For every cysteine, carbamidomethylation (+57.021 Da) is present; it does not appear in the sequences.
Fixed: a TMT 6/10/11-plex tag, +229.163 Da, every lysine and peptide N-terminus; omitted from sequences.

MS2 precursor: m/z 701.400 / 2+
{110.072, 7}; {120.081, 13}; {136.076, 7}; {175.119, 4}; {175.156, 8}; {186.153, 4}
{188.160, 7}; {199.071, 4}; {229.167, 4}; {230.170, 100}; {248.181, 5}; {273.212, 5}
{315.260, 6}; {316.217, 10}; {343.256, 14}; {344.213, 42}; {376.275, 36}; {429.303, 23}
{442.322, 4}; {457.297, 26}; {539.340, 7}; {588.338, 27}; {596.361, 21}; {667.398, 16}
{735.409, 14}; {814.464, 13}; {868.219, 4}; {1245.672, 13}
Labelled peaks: 376.275 y1+; 539.340 y2+; 596.361 y3+; 667.398 y4+; 814.464 y5+; 344.213 b1+; 457.297 b2+; 588.338 b3+; 735.409 b4+; 316.217 a1+; 429.303 a2+; 120.081 F immonium; 136.076 Y immonium; 230.170 whole tag
Best hit: NLMFAGYK (0.99)
Modifications: only the fixed ones | Intensity explained: 80% | Bonds covered: 7 of 7 | Source protein: Prothrombin (f2, E7FAN5)

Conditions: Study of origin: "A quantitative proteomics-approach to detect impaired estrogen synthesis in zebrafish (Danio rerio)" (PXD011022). The biological material was derived from Danio rerio. The sample: material: testis; time: 21 days exposure. Proteins were proteolysed with trypsin. Instrument: Q Exactive.